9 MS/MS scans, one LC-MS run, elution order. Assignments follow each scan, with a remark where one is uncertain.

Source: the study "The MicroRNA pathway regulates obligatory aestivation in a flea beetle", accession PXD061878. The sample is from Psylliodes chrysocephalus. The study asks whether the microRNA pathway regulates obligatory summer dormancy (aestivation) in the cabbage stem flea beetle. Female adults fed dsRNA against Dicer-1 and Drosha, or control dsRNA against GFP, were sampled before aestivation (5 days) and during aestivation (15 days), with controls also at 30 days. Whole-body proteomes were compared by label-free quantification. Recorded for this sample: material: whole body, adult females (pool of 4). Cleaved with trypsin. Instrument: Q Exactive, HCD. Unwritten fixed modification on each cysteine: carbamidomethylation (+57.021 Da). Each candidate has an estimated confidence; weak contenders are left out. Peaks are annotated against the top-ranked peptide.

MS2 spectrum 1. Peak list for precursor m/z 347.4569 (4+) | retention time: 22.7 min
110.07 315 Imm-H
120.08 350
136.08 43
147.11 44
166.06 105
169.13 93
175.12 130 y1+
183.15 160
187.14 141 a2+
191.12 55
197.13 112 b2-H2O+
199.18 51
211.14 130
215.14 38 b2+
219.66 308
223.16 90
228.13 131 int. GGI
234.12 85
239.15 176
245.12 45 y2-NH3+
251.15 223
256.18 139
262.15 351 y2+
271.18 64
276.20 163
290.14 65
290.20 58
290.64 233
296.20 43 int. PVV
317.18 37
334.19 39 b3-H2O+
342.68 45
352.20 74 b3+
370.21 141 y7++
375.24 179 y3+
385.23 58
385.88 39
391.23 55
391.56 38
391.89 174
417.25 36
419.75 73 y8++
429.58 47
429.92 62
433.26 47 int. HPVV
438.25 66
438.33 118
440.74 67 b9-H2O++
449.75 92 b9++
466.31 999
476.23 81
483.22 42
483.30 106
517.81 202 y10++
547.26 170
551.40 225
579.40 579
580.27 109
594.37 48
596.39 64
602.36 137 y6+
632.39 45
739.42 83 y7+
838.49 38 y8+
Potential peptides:
- TLHPVVHGGILSR picked at isotope +1: confident, 99%
PTMs: none | Chemical formula: C62H104N20O16 | Explained intensity: 30% | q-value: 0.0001 | Protein: Bifunctional purine biosynthesis protein ATIC (PSYICH_LOCUS1701, A0A9P0CFK2)

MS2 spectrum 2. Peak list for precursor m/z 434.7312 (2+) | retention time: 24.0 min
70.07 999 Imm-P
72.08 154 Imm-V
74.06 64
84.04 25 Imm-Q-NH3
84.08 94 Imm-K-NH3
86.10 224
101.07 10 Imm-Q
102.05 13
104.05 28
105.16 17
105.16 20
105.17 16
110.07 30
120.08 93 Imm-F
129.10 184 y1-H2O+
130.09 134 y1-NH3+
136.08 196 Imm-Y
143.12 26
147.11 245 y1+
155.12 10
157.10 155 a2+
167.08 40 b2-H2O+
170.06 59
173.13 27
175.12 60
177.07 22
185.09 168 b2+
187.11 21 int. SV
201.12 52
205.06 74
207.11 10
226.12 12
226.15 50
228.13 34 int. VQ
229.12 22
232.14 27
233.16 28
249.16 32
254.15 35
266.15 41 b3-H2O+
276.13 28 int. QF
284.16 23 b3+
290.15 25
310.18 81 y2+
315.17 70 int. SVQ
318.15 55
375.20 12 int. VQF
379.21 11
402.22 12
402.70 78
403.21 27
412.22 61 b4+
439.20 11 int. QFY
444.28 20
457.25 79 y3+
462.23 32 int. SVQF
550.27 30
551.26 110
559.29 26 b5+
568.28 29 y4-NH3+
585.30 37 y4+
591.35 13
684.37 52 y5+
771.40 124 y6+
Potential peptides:
- PSVQFYK: confident, 99%
PTMs: none | Chemical formula: C42H61N9O11 | Explained intensity: 71% | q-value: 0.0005 | Protein: Obscurin (PSYICH_LOCUS8494, A0A9P0GFX6)

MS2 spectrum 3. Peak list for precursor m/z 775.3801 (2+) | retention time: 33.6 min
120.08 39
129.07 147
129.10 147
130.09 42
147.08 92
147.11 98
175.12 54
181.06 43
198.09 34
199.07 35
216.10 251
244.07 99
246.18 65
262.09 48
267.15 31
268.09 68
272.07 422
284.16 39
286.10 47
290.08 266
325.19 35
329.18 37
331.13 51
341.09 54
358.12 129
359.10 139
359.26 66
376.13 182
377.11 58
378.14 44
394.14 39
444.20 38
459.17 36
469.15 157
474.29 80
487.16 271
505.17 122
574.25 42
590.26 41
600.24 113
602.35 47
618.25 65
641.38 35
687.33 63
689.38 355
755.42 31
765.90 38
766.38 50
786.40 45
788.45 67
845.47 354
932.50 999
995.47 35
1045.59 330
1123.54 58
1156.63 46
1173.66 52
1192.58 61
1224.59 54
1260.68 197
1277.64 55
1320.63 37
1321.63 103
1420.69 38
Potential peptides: unassigned

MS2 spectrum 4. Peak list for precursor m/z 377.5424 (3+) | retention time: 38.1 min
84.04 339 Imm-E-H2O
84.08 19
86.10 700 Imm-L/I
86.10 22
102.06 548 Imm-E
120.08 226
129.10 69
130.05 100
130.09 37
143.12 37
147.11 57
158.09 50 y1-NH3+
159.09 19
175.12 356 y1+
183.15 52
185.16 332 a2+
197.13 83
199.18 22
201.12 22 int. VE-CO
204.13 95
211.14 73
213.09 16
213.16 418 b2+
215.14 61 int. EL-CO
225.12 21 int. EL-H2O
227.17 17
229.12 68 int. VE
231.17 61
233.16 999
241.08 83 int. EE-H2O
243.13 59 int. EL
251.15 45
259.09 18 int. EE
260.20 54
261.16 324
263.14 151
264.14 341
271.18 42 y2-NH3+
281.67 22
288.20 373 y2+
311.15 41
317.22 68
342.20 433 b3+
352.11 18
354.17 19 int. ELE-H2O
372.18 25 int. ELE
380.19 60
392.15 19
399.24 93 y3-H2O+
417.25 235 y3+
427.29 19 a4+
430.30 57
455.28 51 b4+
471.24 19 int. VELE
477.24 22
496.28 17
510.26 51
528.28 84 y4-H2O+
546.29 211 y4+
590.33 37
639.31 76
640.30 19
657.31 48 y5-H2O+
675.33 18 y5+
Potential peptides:
- IVELEEELR picked at isotope +1: confident, 99%
PTMs: none | Chemical formula: C49H84N12O18 | Explained intensity: 58% | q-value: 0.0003 | Protein: Tropomyosin (PSYICH_LOCUS13789, A0A9P0GLQ4)

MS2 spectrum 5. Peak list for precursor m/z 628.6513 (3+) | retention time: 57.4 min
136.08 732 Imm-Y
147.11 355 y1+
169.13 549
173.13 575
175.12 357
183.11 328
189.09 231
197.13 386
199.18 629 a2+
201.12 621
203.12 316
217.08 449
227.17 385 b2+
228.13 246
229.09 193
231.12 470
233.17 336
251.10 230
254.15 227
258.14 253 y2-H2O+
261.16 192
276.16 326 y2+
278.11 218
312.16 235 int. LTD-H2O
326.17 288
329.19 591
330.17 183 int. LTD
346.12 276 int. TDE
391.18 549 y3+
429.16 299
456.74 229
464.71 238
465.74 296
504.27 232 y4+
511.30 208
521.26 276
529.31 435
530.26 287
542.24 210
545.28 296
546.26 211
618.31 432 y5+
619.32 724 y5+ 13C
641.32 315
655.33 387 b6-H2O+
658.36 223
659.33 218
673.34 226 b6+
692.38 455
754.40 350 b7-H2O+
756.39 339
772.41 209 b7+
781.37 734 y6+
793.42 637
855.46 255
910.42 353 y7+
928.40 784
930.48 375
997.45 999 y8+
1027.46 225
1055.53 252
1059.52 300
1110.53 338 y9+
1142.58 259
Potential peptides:
- ILTDETVLSEYNIDEK picked at isotope +2: confident, 99%
PTMs: none | Chemical formula: C82H132N18O32 | Explained intensity: 38% | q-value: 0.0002 | Protein: UV excision repair protein RAD23 (PSYICH_LOCUS12371, A0A9P0D8S6)

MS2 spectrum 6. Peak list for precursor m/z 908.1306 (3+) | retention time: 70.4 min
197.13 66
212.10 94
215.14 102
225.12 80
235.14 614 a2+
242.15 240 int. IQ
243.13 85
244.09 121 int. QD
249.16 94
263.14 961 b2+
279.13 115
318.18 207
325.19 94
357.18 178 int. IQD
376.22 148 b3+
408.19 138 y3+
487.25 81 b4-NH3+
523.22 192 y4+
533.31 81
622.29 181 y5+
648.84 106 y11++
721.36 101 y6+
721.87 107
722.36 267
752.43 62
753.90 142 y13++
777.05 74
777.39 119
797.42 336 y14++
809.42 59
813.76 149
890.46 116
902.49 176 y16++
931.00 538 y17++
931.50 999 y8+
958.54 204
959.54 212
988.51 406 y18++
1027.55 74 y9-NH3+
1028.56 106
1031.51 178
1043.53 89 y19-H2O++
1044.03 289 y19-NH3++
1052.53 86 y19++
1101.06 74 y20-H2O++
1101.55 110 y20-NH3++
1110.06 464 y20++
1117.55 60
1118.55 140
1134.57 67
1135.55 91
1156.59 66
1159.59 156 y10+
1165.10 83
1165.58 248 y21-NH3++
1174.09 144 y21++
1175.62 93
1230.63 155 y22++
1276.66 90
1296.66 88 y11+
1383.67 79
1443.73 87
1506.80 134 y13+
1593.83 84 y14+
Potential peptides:
- VYIQDQN(+0.98)GPISPLHDIPLVVDCTK: confident, 98%
PTMs: deamidation on N7 | Chemical formula: C121H192N30O39S | Explained intensity: 69% | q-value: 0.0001 | Protein: Inorganic pyrophosphatase (PSYICH_LOCUS2874, A0A9P0CF18)

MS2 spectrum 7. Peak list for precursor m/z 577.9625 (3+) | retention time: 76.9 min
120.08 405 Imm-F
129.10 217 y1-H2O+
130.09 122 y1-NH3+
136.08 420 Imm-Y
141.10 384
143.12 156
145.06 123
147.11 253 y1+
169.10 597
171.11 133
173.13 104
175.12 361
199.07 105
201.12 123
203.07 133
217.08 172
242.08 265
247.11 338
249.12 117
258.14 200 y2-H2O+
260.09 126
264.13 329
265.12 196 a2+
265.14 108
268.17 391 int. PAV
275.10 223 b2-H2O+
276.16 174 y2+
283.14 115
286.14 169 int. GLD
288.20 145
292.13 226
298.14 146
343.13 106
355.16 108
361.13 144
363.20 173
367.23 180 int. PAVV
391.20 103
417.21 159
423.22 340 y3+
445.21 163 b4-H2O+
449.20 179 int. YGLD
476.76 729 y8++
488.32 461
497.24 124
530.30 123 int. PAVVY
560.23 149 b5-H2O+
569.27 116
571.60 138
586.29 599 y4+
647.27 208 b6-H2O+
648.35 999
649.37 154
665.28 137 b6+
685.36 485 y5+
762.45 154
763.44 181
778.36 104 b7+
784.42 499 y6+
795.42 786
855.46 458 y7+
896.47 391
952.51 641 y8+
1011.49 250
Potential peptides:
- EYGLDSLPAVVYFEK picked at isotope +2: confident, 99%
PTMs: none | Chemical formula: C82H120N16O25 | Explained intensity: 47% | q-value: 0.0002 | Protein: Thioredoxin domain-containing protein (PSYICH_LOCUS13822, A0A9P0DBS1)

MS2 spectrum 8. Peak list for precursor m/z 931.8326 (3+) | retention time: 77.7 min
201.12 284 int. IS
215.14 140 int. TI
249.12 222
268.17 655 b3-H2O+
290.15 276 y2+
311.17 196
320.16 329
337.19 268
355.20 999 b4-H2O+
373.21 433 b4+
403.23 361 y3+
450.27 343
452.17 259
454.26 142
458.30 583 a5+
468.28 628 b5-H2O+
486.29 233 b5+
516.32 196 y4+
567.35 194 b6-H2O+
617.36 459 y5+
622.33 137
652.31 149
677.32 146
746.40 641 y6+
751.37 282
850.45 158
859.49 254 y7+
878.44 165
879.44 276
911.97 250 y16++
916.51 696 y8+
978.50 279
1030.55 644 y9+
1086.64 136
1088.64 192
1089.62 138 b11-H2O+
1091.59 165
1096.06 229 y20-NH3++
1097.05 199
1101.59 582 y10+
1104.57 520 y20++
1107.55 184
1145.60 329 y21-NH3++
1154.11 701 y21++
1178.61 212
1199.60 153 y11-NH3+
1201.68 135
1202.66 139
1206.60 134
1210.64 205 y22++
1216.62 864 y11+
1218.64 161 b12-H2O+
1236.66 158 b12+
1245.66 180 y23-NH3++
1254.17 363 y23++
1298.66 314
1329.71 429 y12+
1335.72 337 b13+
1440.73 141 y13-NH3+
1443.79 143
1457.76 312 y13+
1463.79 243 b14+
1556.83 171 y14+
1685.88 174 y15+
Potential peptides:
- ATISIVGNTLHEVQIDANGLETIIDR picked at isotope +1: confident, 99%
PTMs: none | Chemical formula: C120H202N34O42 | Explained intensity: 73% | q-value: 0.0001 | Protein: Cytosolic fatty-acid binding proteins domain-containing protein (PSYICH_LOCUS830, A0A9P0CDS8)

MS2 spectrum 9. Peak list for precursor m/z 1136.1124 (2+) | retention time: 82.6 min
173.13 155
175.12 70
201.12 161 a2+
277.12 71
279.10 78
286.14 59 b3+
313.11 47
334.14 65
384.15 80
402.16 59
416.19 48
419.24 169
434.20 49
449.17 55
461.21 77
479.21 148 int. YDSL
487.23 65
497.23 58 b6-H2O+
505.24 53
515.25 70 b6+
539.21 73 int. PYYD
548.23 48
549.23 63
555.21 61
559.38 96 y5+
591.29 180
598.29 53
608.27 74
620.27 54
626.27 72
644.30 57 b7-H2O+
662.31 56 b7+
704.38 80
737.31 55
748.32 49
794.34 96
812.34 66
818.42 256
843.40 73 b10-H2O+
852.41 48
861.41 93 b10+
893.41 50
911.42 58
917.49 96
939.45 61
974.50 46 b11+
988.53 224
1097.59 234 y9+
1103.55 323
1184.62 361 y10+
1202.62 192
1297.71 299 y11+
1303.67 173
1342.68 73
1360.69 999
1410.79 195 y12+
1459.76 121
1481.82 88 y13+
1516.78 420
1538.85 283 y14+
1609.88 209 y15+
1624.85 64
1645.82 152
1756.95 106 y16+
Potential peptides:
- LDGASAFAGAIISPYYDSLLVK: fairly confident, 90%
PTMs: none | Chemical formula: C106H163N23O32 | Explained intensity: 34% | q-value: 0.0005 | Protein: Pyruvate carboxylase (PSYICH_LOCUS11609, A0A9P0CYZ9)